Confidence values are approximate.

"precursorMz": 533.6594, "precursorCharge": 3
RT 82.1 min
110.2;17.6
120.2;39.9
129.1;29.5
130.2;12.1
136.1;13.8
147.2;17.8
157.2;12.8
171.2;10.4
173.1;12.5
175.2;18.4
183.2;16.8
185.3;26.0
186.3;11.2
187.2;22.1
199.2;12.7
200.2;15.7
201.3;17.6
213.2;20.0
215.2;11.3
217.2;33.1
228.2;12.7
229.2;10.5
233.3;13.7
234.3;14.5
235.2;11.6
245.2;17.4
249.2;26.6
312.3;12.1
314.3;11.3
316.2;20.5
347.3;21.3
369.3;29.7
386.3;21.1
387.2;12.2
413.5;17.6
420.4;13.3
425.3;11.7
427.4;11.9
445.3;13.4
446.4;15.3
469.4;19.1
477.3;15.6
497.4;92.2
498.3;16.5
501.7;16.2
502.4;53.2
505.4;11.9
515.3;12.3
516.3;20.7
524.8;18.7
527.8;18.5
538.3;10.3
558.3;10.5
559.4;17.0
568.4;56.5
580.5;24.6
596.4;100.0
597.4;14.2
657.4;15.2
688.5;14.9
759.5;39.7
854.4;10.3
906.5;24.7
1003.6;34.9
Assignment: RIVQVPFAELVLSK
Chance of being right: 99%
Elemental formula: C75H127N19O19
Theoretical neutral mass: 1597.9556 Da
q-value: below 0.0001
Measured neutral mass: 1597.956 Da
Residues whose order the peaks leave open: R1-V3, V11-L12
Ion assignments: y1 at 147.2 | y2 at 234.3 | y4 at 446.4 | y5 at 559.4 | y6 at 688.5 | y7 at 759.5 | y8 at 906.5 | y9 at 1003.6 | y9++ at 502.4 | b3 at 369.3 | b3++ at 185.3 | b4 at 497.4 | b4++ at 249.2 | b5 at 596.4 | y2-NH3 at 217.2 | a4 at 469.4 | a1 or y1-H2O at 129.1 | y3 or b6++ at 347.3 | b10-H2O++ or a5 at 568.4 | parent-H2O+++ at 527.8 | imm F at 120.2 | b4 iso1 at 498.3 | b5 iso1 at 597.4

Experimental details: Organism: Salmonella phage SPN3US. Sample details: material: cells; medium: M9CA medium with glucose. Protease: trypsin. Measured on Orbitrap Fusion Lumos. The fragment scans are low resolution (about ±0.5 m/z).